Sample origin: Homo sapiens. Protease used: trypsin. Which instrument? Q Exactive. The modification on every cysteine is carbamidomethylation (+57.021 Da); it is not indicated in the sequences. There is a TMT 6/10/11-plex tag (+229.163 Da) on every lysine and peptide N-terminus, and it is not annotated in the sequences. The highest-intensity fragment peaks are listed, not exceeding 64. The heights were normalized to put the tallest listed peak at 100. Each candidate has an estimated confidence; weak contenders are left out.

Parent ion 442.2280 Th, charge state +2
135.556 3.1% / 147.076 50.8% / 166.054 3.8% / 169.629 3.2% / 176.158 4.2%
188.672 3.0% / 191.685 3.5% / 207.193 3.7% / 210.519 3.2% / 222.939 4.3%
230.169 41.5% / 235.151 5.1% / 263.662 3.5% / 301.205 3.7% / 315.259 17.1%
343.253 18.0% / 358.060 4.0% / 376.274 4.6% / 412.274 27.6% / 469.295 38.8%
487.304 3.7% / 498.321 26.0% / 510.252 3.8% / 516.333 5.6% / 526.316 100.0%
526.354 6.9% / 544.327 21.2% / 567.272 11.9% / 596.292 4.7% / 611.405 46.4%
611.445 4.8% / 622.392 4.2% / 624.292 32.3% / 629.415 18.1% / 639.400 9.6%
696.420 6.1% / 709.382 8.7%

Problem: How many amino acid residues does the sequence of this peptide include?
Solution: It contains 7 residues.

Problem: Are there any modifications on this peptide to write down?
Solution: Yes, it bears phosphorylation on S2.

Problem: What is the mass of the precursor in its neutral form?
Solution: 882.441 Da = 2 × (m/z − 1.00728).

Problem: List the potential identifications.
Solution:
- LS(ph)GGLGA	very strong

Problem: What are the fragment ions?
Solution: {"y2": 147.076, "tag ion": 230.169, "a1": 315.259, "b1": 343.253, "b2-H3PO4": 412.274, "b3-H3PO4": 469.295, "b2": 510.252, "b4-H3PO4": 526.316, "b3": 567.272, "b4": 624.292, "b5-H3PO4": 639.400, "b6-H3PO4": 696.420}

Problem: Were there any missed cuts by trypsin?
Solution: No missed sites.

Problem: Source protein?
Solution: Keratin, type I cytoskeletal 17 (KRT17, Q04695), residues 31 to 37.

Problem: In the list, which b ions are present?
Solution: b1, b2, b3 and b4.

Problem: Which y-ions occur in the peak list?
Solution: y2.